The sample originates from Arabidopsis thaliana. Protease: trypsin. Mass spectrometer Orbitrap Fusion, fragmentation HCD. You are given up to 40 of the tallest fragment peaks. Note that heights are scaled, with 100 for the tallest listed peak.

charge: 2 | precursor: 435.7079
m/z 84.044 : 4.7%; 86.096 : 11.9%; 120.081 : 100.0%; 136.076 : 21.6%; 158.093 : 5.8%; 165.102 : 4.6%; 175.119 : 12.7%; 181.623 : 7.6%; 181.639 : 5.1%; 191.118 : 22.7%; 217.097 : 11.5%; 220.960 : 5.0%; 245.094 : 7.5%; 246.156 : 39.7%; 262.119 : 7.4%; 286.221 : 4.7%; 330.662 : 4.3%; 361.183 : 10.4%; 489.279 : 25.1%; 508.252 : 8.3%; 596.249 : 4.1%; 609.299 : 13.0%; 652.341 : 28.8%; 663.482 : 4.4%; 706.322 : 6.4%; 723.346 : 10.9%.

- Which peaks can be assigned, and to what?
  y1 175.12
y2 246.16
y3 361.18
y4 508.25
y5 609.30
y6 723.35
b2 262.12
y1-NH3 158.09
y6-NH3 706.32
b2-NH3 245.09
F immonium 120.08

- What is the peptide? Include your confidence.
  FNTFDAR
Chance of being right: 0.99
Not ruled out: -